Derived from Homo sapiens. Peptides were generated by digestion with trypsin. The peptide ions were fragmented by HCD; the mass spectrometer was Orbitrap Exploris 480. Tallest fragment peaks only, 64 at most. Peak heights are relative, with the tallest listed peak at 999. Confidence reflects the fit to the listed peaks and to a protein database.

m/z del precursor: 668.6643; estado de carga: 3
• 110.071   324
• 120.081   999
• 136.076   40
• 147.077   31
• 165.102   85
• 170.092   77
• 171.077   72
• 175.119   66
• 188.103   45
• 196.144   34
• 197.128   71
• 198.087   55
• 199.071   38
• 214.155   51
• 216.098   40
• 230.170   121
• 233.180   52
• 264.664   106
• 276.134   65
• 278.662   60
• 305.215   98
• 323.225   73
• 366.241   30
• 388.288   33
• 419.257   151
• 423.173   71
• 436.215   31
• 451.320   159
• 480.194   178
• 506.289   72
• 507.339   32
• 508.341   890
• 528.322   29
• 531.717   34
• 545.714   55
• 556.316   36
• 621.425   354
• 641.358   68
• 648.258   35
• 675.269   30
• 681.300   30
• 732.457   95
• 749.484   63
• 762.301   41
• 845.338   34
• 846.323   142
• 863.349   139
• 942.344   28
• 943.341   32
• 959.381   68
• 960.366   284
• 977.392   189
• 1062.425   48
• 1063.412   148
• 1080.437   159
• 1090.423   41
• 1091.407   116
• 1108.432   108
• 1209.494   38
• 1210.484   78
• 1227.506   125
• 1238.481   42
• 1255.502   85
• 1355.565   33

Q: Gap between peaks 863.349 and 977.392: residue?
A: That is a gap of 114.043, so it matches asparagine (N) (residue mass 114.043).

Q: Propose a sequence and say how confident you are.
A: QSSSSRDDNMFQIGK(tmtpro)
Match confidence: confident

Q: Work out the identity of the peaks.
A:
120.08 → imm(F)
508.34 → y2
621.43 → y3
960.37 → b9-17
977.39 → b9
480.19 → b9-18^2
451.32 → y1
1080.44 → a10
846.32 → b8-17
863.35 → b8
1227.51 → a11
1091.41 → b10-17
1108.43 → b10
305.22 → intact tag
732.46 → y4-17
1255.50 → b11
423.17 → b8-18^2
959.38 → b9-18
276.13 → internal FQ
749.48 → y4
198.09 → b2-18
545.71 → b10-18^2
188.10 → a2
1238.48 → b11-17
1090.42 → b10-18
216.10 → b2
199.07 → b2-17
845.34 → b8-18